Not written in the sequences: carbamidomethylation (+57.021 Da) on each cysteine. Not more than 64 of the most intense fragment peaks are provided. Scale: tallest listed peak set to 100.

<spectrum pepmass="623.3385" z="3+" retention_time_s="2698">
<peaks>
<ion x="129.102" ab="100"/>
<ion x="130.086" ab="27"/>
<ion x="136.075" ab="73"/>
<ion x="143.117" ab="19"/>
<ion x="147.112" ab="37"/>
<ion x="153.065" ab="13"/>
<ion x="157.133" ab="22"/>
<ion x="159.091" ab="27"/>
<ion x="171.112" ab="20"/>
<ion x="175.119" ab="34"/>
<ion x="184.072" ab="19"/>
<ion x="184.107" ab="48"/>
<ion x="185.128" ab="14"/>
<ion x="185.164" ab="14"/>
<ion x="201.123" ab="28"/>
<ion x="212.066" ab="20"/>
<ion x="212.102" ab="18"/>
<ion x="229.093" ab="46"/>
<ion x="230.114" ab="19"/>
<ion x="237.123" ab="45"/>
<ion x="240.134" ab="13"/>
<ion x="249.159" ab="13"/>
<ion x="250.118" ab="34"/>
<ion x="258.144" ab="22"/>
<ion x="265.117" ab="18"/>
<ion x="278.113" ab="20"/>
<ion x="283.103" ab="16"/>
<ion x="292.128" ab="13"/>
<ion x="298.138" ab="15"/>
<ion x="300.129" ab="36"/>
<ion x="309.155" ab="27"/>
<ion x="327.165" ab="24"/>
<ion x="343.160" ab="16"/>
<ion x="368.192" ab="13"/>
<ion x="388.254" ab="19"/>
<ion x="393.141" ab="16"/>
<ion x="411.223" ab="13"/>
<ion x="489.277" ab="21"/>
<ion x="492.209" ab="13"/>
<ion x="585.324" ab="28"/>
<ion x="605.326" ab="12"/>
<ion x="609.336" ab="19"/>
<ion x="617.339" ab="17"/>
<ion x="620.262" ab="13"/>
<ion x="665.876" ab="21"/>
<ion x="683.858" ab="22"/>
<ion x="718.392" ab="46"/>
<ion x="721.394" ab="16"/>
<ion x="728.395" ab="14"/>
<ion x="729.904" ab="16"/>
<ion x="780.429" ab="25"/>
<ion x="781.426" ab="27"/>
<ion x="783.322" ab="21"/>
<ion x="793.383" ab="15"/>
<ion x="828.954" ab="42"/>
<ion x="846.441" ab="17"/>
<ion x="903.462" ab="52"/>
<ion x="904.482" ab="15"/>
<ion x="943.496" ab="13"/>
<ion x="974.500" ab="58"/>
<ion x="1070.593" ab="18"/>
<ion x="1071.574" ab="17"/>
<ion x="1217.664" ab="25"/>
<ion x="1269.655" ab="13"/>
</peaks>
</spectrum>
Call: NPPTQLFSVRPQDLQK [0.99]
Modified residues: none
Calculated monoisotopic mass: 1866.9952 Da
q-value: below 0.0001
Protein: Uncharacterized protein (PHATRDRAFT_bd1699, B7S470)
Taxon: Phaeodactylum tricornutum
Observed mass: 1866.994 Da
Residues whose order the peaks leave open: S8-R10, P11-D13, L14-Q15
Peak labels: 129.102 (y1-H2O), 130.086 (y1-NH3), 147.112 (y1), 184.107 (a2), 212.102 (b2), 258.144 (y2-NH3), 292.128 (b3-NH3), 309.155 (b3), 327.165 (int(PTQ)), 388.254 (y3), 585.324 (y15+++), 609.336 (y10++), 617.339 (prec-H2O+++), 665.876 (y11++), 721.394 (y12-NH3++), 728.395 (y6), 729.904 (y12++), 780.429 (y13++), 828.954 (y14++), 1070.593 (y9), 1217.664 (y10)

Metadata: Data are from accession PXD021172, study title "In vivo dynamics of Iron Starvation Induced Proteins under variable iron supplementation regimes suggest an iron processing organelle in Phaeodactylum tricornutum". Sample organism: Phaeodactylum tricornutum. Recorded for this sample: material: cells. The peptides come from proteins digested with trypsin. The measurements were made on Q Exactive Plus.